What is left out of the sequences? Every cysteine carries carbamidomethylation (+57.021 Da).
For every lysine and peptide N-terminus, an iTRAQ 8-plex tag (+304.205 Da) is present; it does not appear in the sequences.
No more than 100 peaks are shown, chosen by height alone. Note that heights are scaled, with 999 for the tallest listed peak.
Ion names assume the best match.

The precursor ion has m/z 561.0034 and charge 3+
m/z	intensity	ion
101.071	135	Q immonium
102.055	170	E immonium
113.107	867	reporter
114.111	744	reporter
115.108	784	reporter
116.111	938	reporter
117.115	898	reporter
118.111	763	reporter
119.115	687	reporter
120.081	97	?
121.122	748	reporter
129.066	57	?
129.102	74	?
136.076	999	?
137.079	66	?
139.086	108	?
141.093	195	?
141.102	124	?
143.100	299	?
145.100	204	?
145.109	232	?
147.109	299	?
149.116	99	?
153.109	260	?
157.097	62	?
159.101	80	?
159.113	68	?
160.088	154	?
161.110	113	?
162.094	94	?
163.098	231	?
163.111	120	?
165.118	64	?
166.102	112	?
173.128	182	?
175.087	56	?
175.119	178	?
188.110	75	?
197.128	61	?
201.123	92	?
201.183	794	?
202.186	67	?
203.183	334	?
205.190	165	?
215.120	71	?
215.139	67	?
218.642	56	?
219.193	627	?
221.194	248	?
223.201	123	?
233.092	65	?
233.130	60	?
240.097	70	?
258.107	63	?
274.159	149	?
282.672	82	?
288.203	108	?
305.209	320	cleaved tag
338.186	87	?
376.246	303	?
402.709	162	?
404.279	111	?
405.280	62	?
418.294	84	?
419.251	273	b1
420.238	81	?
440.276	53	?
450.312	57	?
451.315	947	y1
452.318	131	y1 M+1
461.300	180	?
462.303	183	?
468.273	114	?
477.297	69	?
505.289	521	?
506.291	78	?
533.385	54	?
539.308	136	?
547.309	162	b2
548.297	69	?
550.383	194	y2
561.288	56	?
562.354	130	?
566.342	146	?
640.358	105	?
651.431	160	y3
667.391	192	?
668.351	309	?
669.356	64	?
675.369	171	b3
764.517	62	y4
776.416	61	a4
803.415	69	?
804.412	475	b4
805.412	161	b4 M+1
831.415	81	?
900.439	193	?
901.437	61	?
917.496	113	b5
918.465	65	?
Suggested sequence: NQQEILTVK, very strong
PTMs: only the fixed ones
Molecular formula: C60[13C]14H129N19[15N]2O22
Theoretical neutral mass: 1680.0031 Da
Precursor error: -8.8 ppm
Explained intensity: 46%
Backbone bonds with an ion: 8 of 8
From protein: Bifunctional (P)ppGpp hydrolase and synthase (A0A1C9J6J9)
Organism: Microcystis aeruginosa
Precursor neutral mass: 1679.988 Da

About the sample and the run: The sample comes from Microcystis aeruginosa. The sample: strain: FACHB-905; material: cells; medium: BG-11 with varied phosphorus; time: 7 days; mixed conditions: phosphorus 5.4 mg/L (2 replicates), 0.054 mg/L (3 replicates), 0 mg/L (3 replicates); fraction: SCX fraction 7. The peptides come from proteins digested with trypsin. The mass spectrometer used was Q Exactive HF, with HCD as the fragmentation method.